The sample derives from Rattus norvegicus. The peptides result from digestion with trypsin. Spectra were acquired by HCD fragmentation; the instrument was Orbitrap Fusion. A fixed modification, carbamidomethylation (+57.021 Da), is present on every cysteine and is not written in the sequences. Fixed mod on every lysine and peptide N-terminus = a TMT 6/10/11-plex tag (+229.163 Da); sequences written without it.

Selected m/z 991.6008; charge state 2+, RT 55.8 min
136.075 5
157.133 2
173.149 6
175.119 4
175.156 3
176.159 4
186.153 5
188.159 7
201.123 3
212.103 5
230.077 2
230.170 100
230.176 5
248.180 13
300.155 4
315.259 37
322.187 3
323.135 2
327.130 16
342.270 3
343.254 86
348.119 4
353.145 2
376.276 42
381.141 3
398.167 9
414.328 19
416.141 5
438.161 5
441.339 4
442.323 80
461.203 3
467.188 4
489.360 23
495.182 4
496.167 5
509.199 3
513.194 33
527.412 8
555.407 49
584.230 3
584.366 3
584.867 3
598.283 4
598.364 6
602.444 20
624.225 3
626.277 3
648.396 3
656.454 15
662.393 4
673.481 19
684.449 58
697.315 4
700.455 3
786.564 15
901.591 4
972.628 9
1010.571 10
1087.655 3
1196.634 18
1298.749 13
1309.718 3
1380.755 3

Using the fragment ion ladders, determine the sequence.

Precursor m/z 991.6008, charge 2+, neutral mass 1981.187 Da.

Reading the y ions from the C-terminus, with water plus a proton (19.018) as the start:
y1 376.276: +357.258 = K(+229.16)
y2 489.360: +113.084 = L/I
y3 602.444: +113.084 = L/I
y4 673.481: +71.037 = A
y5 786.564: +113.083 = L/I
y6 901.591: +115.027 = D
y7 972.628: +71.037 = A
y8 1087.655: +115.027 = D
y10 1298.749: +211.094 = maybe N + P; order not shown
Whole peptide (MH+) minus the last y ion: 683.45 = an unassigned stretch

b ladder, read from the N-terminal end, beginning with a proton (1.007):
b1 343.254: +342.247 = L/I with the terminal +229.16
b2 442.323: +99.069 = V
b3 555.407: +113.084 = L/I
b4 684.449: +129.042 = E
b? 1010.571: +326.122 = perhaps Y + Y
b? 1196.634: +186.063 = maybe W, or A + D, or E + G; order not shown
b? 1309.718: +113.084 = L/I
b? 1380.755: +71.037 = A
MH+ less water exceeds the last b ion by 583.43, corresponding to an unassigned stretch

Result: LVLE[211.094 Da]DADLALLK, incomplete where a mass is shown. I and L are not distinguished.

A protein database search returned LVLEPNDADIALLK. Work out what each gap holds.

211.094: PN, 211.096 by calculation
Peptide mass: 1981.187 Da (calculated).

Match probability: 99%
Identified fragments:
intact tag 230.170
b1 343.254
b2 442.323
b4 684.449
b3 555.407
y1 376.276
a1 315.259
int PNDAD 513.194
y2 489.360
y3 602.444
y4 673.481
a2 414.328
b9 1196.634
int PND 327.130
y5 786.564
y4-NH3 656.454
y10 1298.749
b7 1010.571
y7 972.628
int PNDA 398.167
a3 527.412
int PN 212.103
int NDAD 416.141
y6 901.591
int ADI 300.155
b11 1380.755
b10 1309.718
int PNDADI 626.277
y8 1087.655
int ND 230.077